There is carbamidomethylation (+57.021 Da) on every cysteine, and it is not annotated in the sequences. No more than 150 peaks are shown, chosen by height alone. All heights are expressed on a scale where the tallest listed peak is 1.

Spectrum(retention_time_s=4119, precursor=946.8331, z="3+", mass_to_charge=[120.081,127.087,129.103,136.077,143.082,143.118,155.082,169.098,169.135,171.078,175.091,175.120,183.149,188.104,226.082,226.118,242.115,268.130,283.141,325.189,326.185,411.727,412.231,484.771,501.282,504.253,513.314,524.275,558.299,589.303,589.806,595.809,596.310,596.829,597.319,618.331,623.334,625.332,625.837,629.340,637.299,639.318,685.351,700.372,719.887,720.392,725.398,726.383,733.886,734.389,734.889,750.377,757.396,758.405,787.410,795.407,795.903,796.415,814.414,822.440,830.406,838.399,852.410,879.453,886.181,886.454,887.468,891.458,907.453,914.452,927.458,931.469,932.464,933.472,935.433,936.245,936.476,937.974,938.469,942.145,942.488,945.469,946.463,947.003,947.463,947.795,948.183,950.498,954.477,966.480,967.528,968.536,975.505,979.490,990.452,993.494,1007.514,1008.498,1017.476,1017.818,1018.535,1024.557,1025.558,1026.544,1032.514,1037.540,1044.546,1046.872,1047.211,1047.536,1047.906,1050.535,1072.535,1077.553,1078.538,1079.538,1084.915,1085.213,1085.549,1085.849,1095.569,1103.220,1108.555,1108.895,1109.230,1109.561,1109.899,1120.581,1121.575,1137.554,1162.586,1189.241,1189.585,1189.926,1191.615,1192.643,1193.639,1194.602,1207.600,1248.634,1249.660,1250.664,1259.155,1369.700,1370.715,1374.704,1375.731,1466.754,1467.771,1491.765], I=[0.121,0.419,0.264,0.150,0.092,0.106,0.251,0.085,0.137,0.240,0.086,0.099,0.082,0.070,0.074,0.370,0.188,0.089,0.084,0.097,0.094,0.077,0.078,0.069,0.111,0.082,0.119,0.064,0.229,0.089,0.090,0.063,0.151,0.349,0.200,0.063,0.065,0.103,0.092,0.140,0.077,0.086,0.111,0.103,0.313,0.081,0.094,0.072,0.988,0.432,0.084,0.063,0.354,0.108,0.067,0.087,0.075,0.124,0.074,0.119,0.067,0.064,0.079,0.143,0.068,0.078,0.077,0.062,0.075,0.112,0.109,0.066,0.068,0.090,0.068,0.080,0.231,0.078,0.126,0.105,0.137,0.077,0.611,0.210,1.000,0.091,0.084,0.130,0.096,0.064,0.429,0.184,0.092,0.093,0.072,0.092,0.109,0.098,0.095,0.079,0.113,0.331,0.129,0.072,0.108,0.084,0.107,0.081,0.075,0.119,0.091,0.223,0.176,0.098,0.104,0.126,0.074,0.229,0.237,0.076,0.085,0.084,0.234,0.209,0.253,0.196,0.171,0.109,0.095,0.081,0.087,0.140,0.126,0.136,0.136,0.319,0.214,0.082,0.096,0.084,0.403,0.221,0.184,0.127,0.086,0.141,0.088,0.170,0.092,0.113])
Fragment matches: a2+ 127.087, b2+ 155.082, y1+ 175.120, internal AGP 226.118, internal GPQ 283.141, internal GPLG 325.189, b3+ 326.185, y5+ 501.282, b11++ 504.253, y6+ 558.299, b13++ 589.303, b13++ M+1 589.806, y14++ 596.829, y15++ 625.332, y15++ M+1 625.837, y7+ 629.340, b7-NH3+ 637.299, y8+ 700.372, y9+ 757.396, y9+ M+1 758.405, y19-NH3++ 787.410, b18++ 795.407, b18++ M+1 795.903, y20-H2O++ 822.440, b22-H2O++ 927.458, b22++ 936.476, y11-NH3+ 950.498, y11+ 967.528, y11+ M+1 968.536, b11-NH3+ 990.452, y12-NH3+ 1007.514, y12+ 1024.557, y12+ M+1 1025.558, y25++ 1044.546, b12+ 1120.581, b12+ M+1 1121.575, y14+ 1192.643, y14+ M+1 1193.639, b14+ 1248.634, y15+ 1249.660, y15+ M+1 1250.664, y18+ 1491.765
Match: GPK[Carbamyl]GDVGPQGAIGAVGNAGPAGPLGAAGPAGTR
Match confidence: 80%
Lower-ranked matches: something else [20%]
Observed mass: 2837.477 Da

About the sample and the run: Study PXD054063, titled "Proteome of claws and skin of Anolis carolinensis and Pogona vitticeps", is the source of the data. The study covers Anolis carolinensis and Pogona vitticeps. The sample: material: back skin. The sample was digested using trypsin. Instrument used: Orbitrap Exploris 480. Fragmentation used: HCD.